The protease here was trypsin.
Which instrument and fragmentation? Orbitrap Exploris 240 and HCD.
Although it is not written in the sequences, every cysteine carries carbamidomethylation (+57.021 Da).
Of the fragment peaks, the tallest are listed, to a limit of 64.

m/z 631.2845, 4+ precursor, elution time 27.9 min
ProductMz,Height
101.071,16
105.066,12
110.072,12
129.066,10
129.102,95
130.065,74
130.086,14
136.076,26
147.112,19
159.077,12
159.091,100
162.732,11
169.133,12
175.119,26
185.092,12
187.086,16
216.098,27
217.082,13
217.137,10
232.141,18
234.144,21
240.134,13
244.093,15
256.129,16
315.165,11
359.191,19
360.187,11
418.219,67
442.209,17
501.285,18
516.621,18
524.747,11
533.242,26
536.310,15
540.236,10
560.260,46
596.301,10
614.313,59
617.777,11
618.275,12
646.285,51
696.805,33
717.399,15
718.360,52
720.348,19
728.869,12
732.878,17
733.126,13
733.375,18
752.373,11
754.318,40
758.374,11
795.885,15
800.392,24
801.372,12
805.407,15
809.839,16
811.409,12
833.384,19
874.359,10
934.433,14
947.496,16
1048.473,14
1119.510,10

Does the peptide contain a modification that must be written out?
Yes. Mods: deamidation on N17.

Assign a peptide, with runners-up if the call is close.
KTEPSAWSQDTGDANTN(+0.98)GKDWGR
Reliability: 99%

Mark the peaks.
  159.09 immonium W
  418.22 y3
  614.31 b6
  718.36 y6
  646.29 y12++
  560.26 y10++
  754.32 y14++
  696.81 y13++
  216.10 int. SQ
  533.24 y4
  175.12 y1
  800.39 b7
  833.38 y7
  359.19 b3
  232.14 y2
  442.21 int. PSAW
  101.07 immonium Q
  256.13 int. PSA
  809.84 y15-NH3++
  244.09 int. QD
  934.43 y8
  1048.47 y9
  217.08 int. DT
  618.28 y11++ 13C
  159.08 int. SA
  185.09 int. PS
  617.78 y11++
  524.75 y9++
  596.30 b6-H2O
  1119.51 y10

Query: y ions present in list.
y1, y2, y3, y4, y6, y7, y8, y9, y10, y11, y12, y13 and y14.

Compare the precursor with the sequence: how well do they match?
The calculated value is m/z 631.2849, and the resulting error is -0.7 ppm.

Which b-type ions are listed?
b3, b6 and b7.

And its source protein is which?
Protein LYRIC (MTDH, Q86UE4), residues 316 to 338.